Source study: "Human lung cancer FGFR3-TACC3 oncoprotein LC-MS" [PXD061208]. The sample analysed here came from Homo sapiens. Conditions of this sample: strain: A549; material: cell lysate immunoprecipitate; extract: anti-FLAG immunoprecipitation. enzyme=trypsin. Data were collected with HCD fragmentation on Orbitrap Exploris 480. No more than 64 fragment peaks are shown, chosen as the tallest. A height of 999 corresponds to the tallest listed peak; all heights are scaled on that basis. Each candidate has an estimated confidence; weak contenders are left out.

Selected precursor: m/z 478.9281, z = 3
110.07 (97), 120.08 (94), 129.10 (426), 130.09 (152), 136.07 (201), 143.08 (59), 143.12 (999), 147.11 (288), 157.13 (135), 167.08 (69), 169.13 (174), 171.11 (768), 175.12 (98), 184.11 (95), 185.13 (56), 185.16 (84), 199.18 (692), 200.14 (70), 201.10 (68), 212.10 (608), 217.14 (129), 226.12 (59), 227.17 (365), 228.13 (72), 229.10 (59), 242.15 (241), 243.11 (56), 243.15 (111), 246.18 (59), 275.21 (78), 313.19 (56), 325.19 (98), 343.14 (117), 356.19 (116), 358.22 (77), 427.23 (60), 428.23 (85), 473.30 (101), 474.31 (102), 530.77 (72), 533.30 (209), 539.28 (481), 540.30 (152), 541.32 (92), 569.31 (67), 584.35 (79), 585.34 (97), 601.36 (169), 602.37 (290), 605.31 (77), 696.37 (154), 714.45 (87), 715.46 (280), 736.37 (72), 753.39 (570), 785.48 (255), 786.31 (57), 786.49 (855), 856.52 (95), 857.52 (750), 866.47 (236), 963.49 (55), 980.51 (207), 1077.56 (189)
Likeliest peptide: ILMPNIGYGSNKK (high, 99%)
Mods: none; Calculated monoisotopic mass: 1433.7701 Da; Share of listed intensity explained: 36%; From protein: Large ribosomal subunit protein eL32 (RPL32, P62910); Protein's organism: Homo sapiens; Observed mass: 1433.762 Da; Termini: one end was not made by the enzyme
Peak identities:
129.10 → y1-H2O
130.09 → y1-NH3
136.07 → Y immonium
147.11 → y1
199.18 → a2
227.17 → b2
275.21 → y2
325.19 → int. PNI
530.77 → y10-NH3²⁺
533.30 → y5
539.28 → y10²⁺
541.32 → a5
569.31 → b5
696.37 → y6
736.37 → y7-NH3
753.39 → y7
866.47 → y8
963.49 → y9-NH3
980.51 → y9
1077.56 → y10